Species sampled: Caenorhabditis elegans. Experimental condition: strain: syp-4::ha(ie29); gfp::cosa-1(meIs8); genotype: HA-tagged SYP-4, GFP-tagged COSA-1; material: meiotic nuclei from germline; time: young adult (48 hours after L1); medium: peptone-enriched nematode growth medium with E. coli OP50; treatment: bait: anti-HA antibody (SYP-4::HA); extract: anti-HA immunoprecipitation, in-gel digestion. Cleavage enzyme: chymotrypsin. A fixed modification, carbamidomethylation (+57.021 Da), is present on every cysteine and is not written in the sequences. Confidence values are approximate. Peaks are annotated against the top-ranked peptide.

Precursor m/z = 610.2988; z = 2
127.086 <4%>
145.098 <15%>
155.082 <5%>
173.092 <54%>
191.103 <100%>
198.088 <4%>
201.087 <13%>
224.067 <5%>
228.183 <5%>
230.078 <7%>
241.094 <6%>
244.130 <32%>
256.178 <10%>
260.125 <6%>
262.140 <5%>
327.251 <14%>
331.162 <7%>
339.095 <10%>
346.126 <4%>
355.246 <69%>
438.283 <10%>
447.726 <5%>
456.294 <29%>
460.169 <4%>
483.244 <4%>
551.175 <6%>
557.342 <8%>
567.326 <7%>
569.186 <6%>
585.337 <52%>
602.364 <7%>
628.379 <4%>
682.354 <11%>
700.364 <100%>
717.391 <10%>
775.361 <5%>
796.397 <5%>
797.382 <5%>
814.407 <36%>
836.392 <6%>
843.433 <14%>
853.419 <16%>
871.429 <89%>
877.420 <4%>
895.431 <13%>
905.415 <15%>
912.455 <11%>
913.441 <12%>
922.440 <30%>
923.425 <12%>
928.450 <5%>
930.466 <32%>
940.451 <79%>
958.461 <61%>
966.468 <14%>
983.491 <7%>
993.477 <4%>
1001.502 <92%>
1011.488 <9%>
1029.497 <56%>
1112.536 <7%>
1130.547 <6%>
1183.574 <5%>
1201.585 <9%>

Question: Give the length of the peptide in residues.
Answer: 12 residues in total.

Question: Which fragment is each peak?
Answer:
191.103	y2
700.364	b6
1001.502	a10
871.429	b8
940.451	b9-H2O
355.246	b3
958.461	b9
1029.497	b10
173.092	y2-H2O
585.337	b5
814.407	b7
930.466	a9
244.130	y3-H2O
456.294	b4
853.419	b8-H2O
843.433	a8
327.251	a3
682.354	b6-H2O
256.178	b2
438.283	b4-H2O
1011.488	b10-H2O
557.342	a5
331.162	y4-H2O
567.326	b5-H2O
1112.536	b11-H2O
230.078	int. DN
1130.547	b11
260.125	int. SAT
796.397	b7-H2O
262.140	y3
797.382	b7-NH3
228.183	a2
460.169	int. TEDN
346.126	int. TED

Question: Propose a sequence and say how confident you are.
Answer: RVVTEDNGSATA
How sure: very strong

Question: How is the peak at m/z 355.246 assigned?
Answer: Ion: b3. m/z: 355.246. Corresponds to the first 3 residues (RVV), charge 1+.